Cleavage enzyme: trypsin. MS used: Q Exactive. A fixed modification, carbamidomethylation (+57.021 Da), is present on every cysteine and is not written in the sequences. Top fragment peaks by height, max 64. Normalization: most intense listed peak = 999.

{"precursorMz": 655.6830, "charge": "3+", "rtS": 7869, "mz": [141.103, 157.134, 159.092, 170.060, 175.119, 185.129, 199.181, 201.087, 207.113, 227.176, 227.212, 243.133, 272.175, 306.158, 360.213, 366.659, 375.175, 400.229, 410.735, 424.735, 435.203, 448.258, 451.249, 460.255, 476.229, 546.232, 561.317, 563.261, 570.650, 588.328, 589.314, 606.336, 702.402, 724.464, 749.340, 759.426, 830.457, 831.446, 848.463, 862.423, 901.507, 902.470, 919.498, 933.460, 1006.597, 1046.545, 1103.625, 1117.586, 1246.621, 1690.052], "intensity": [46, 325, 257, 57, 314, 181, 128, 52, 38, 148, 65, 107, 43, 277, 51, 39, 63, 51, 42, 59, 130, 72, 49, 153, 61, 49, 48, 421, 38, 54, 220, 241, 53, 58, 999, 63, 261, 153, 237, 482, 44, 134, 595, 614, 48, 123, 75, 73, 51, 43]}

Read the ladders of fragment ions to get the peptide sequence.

Precursor m/z = 655.6830, charge = 3+, neutral mass = 1964.027 Da.

Start at 19.018 (water plus a proton) and follow the y series from the C-terminus:
y1 175.119: +156.101 = R
y2 306.158: +131.039 = M
y3 435.203: +129.045 = E
y4 563.261: +128.058 = Q
y5 749.340: +186.079 = W
y6 862.423: +113.083 = L/I
y7 933.460: +71.037 = A
y8 1046.545: +113.085 = L/I
y9 1117.586: +71.041 = A
y10 1246.621: +129.035 = E
Remainder from the last y ion to MH+: 718.41 = a gap, not read here

b ladder (N-terminus first), start = proton (1.007):
b 606.336: +605.329 = a gap, not read here
b 848.463: +242.127 = tentatively E + L/I, or K + N, order unknown
b 919.498: +71.035 = A
b 1103.625: +184.127 = tentatively A + L/I, order unknown

The complement of y 1246.621 lies 113.08 from b 606.336: L/I

From these steps alone: [605.329]LEALALWQEMR. Leu and Ile weigh the same, so both are written L.

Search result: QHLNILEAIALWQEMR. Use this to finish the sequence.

The gap of 605.329 is QHLNI, calculated 605.329.
Whole peptide: calculated 1964.030 Da, measured 1964.027.

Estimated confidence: firm
Interpreted peaks:
- 157.134: internal AI-CO
- 159.092: imm W
- 175.119: y1
- 185.129: internal AI
- 199.181: internal IL-CO
- 201.087: internal EA
- 227.176: internal IL
- 243.133: internal LE
- 306.158: y2
- 360.213: b6^2
- 366.659: y5-NH3^2
- 375.175: y5^2
- 424.735: b7^2
- 435.203: y3
- 451.249: b8-H2O^2
- 460.255: b8^2
- 476.229: b4-NH3
- 546.232: y4-NH3
- 563.261: y4
- 588.328: b5-H2O
- 589.314: b5-NH3
- 606.336: b5
- 702.402: b6-NH3
- 749.340: y5
- 831.446: b7-NH3
- 848.463: b7
- 862.423: y6
- 902.470: b8-NH3
- 919.498: b8
- 933.460: y7
- 1046.545: y8
- 1103.625: b10
- 1117.586: y9
- 1246.621: y10